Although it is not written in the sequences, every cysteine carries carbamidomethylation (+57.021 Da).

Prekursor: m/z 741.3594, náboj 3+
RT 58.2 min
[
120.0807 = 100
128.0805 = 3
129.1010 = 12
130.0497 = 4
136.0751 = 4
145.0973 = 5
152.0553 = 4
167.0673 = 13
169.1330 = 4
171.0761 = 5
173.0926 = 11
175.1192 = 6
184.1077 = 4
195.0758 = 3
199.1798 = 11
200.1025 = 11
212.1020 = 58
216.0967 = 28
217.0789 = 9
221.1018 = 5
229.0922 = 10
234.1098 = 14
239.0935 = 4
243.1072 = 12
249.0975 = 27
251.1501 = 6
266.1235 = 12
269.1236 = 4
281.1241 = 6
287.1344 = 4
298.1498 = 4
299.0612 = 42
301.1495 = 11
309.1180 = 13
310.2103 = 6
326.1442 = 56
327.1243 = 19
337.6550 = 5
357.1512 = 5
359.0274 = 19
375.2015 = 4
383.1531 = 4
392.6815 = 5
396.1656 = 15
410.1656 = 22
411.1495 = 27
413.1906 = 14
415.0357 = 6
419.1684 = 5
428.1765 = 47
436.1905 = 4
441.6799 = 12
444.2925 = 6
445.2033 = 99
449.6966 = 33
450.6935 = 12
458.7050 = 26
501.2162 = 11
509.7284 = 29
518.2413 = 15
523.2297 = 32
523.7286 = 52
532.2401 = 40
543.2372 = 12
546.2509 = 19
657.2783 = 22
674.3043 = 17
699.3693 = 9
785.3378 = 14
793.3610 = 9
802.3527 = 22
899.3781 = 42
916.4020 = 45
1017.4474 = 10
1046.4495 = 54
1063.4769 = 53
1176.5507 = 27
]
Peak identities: 234.1098 is y2 +NT, 445.2033 is y4 +PN, 546.2509 is y5 +T, 266.1235 is b2 +QH, 413.1906 is b3 +F, 674.3043 is b5 +FN, 337.6550 is b5++, 802.3527 is b6 +Q, 916.4020 is b7 +N, 458.7050 is b7++, 1063.4769 is b8 +F, 532.2401 is b8++, 1176.5507 is b9 +L, 216.0967 is y2-H2O, 217.0789 is y2-NH3, 428.1765 is y4-NH3, 249.0975 is b2-NH3, 396.1656 is b3-NH3, 543.2372 is b4-NH3, 657.2783 is b5-NH3, 785.3378 is b6-NH3, 392.6815 is b6-H2O++, 899.3781 is b7-NH3, 449.6966 is b7-H2O++, 1046.4495 is b8-NH3, 523.2297 is b8-H2O++, 523.7286 is b8-NH3++, 145.0973 is int TA-CO, 173.0926 is int TA, 184.1077 is int PN-CO, 200.1025 is int AQ, 212.1020 is int PN, 229.0922 is int NN, 243.1072 is int NQ, 269.1236 is int AQS-H2O, 287.1344 is int AQS, 301.1495 is int TAQ, 326.1442 is int PNN, 357.1512 is int NQN, 375.2015 is int NFL, 120.0807 is Imm-F
Rank 1: QHFFNQNFLLTAQSTPNNT - 0.99
Elemental formula: C99H144N28O31 | Matched intensity: 74% | Backbone bonds with an ion: 10 of 18 | Protein: NTF2-related export protein 2 (NXT2, Q9NPJ8) | Position in protein: 107-125 | Protein's organism: Homo sapiens | Neutral mass: 2221.056 Da | Specificity: one end was not made by the enzyme

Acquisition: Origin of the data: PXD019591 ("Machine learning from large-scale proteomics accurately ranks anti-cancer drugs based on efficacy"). The sample analysed here came from Homo sapiens. Sample details: material: cancer cell line. Digested with trypsin. Instrument used: Q Exactive Plus.